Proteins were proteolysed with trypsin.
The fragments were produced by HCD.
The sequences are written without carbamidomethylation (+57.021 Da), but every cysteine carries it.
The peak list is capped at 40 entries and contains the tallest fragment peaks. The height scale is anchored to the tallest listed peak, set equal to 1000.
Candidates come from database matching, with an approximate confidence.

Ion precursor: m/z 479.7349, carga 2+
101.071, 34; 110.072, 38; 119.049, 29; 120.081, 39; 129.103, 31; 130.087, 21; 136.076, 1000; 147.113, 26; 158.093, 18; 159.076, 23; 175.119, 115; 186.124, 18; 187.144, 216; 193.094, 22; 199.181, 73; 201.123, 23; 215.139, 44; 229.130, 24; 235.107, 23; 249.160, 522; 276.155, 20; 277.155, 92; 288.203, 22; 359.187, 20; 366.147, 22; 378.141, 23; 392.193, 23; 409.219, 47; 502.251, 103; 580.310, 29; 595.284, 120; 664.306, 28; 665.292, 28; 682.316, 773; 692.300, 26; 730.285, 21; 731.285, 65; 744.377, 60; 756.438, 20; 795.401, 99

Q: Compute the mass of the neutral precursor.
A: 957.455 Da [(m/z − 1.00728) × 2].

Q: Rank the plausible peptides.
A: YLSN[Deamidated]AYAR (99%)

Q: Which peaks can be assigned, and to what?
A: 175.119 -> y1; 409.219 -> y3; 595.284 -> y5; 682.316 -> y6; 795.401 -> y7; 277.155 -> b2; 158.093 -> y1-NH3; 229.130 -> y2-NH3; 392.193 -> y3-NH3; 664.306 -> y6-H2O; 665.292 -> y6-NH3; 249.160 -> a2; 201.123 -> int. LS; 235.107 -> int. AY; 136.076 -> imm Y

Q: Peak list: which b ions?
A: b2.

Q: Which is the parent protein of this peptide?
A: Chloride intracellular channel protein 1 (CLIC1, O00299), residues 209 to 216.

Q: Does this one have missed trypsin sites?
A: None present.

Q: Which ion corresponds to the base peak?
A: At m/z 136.076: imm Y, corresponding to the immonium ion of tyrosine.